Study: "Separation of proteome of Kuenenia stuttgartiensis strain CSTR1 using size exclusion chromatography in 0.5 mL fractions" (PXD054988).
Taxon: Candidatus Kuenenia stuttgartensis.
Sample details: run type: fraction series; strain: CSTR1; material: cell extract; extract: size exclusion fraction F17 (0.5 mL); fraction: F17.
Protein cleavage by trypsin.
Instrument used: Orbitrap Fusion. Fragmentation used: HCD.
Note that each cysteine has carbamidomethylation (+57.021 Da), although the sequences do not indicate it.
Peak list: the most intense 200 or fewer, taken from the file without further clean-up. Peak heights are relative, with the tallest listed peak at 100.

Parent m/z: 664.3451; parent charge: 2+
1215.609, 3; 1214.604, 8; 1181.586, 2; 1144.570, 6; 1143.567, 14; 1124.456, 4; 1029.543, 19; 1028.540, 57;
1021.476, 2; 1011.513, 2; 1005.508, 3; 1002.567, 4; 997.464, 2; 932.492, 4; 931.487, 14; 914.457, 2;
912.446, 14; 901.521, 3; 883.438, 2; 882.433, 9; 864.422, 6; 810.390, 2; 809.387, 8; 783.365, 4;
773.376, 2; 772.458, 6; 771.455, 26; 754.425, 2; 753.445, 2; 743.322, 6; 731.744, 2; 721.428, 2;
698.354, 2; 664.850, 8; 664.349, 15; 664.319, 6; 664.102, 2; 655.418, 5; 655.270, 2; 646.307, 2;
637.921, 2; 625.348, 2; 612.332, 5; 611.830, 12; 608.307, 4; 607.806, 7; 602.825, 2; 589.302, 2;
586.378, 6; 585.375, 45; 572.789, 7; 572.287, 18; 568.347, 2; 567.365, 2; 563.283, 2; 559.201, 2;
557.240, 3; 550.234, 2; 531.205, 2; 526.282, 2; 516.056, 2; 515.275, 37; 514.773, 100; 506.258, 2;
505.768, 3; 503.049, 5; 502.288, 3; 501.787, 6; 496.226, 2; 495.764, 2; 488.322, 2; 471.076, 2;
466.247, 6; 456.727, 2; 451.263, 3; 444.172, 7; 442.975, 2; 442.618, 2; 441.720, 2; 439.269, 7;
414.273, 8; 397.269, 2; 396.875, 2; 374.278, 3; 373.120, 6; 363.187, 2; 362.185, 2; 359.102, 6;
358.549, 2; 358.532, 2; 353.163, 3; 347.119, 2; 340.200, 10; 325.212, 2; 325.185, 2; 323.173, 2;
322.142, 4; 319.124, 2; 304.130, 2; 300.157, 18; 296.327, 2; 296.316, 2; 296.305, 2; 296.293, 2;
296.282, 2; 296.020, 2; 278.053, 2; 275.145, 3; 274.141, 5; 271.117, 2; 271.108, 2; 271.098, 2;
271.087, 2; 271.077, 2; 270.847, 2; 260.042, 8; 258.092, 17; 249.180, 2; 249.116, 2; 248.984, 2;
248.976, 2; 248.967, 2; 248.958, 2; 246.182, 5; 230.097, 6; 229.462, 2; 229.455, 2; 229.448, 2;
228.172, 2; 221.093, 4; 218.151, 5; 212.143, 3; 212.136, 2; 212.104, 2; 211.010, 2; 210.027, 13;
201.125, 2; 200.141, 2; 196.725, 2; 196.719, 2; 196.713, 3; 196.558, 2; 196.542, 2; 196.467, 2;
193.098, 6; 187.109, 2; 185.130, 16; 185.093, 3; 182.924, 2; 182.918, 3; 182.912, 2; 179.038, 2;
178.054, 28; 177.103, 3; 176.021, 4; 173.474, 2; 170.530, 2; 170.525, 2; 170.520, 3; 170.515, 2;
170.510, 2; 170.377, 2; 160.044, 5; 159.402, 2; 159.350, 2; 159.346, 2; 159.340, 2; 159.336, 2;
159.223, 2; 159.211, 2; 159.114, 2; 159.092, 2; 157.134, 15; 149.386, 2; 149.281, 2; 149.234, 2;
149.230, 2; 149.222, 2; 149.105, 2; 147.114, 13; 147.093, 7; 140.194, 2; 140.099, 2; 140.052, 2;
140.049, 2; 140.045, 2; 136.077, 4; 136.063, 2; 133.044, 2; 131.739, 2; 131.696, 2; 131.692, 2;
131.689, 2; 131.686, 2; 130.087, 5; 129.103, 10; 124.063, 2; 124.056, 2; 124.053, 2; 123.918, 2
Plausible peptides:
1) IADPCWPNKVK	high, 99%
Monoisotopic mass: 1326.6754 Da; Mass error: +0.2 ppm; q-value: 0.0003; Cleavage: one end was not made by the enzyme; Residues whose order the peaks leave open: none
Assignments:
- y(1)-H2O, 129.103
- y(1)-NH3, 130.087
- immonium C(cam), 133.044
- y(1), 147.114
- a(2), 157.134
- immonium W, 159.092
- b(2), 185.130
- int(PN), 212.104
- y(2)-H2O, 228.172
- int(PC-CO), 230.097
- y(2), 246.182
- int(PC), 258.092
- b(3), 300.157
- int(CW-CO), 319.124
- int(PNK), 340.200
- int(CW), 347.119
- int(DPC), 373.120
- y(3), 374.278
- int(PNKV), 439.269
- int(PCW), 444.172
- y(7)++, 466.247
- y(4), 488.322
- y(8)-NH3++, 506.258
- y(8)++, 514.773
- y(8)++ 13C, 515.275
- int(WPNK), 526.282
- b(5), 557.240
- int(DPCW), 559.201
- y(9)-H2O++, 563.283
- y(5)-NH3, 568.347
- y(9)++, 572.287
- y(9)++ 13C, 572.789
- y(5), 585.375
- y(5) 13C, 586.378
- y(10)++, 607.806
- y(10)++ 13C, 608.307
- int(PCWPN), 655.270
- p++, 664.349
- p++ 13C, 664.850
- b(6), 743.322
- y(6)-NH3, 754.425
- y(6), 771.455
- y(6) 13C, 772.458
- int(PCWPNK), 783.365
- y(7)-NH3, 914.457
- y(7), 931.487
- y(7) 13C, 932.492
- y(8)-NH3, 1011.513
- y(8), 1028.540
- y(8) 13C, 1029.543
- y(9), 1143.567
- y(9) 13C, 1144.570
- b(10), 1181.586
- y(10), 1214.604
- y(10) 13C, 1215.609